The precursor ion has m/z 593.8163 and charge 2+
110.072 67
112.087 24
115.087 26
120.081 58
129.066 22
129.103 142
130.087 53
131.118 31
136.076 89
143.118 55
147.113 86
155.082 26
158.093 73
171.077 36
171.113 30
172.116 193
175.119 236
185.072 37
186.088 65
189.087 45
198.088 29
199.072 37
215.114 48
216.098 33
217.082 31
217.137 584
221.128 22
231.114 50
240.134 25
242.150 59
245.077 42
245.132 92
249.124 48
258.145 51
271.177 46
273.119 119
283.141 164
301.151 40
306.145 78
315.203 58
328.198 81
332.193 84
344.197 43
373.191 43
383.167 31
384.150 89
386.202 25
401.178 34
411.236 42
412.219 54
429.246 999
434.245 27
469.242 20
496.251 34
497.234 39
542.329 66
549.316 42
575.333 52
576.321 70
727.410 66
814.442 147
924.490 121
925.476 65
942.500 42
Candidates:
1. MLQSGQIPGQK	99%
Elemental formula: C50H87N15O16S
Monoisotopic mass: 1185.6176 Da
Mass error: +0.4 ppm
Observed mass: 1185.618 Da
Labelled peaks: 147.113 -> y1 | 332.193 -> y3 | 429.246 -> y4 | 542.329 -> y5 | 727.410 -> y7 | 814.442 -> y8 | 942.500 -> y9 | 245.132 -> b2 | 373.191 -> b3 | 129.103 -> y1-H2O | 130.087 -> y1-NH3 | 258.145 -> y2-NH3 | 411.236 -> y4-H2O | 412.219 -> y4-NH3 | 924.490 -> y9-H2O | 925.476 -> y9-NH3 | 217.137 -> a2 | 155.082 -> int. PG | 158.093 -> int. GQ-CO | 186.088 -> int. GQ | 198.088 -> int. QS-H2O | 216.098 -> int. QS | 242.150 -> int. LQ | 273.119 -> int. QSG | 283.141 -> int. PGQ | 386.202 -> int. LQSG | 401.178 -> int. QSGQ

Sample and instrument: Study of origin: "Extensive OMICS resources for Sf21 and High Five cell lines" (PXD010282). The study covers Spodoptera frugiperda and Trichoplusia ni. Experimental condition: strain: Sf21; material: cells; extract: tryptic peptides, high pH reversed-phase prefractionated; method: MaxQuant Andromeda peak list, HCD FTMS. enzyme=trypsin. Fragment peaks have been charge-reduced to 1+ wherever their charge could be determined.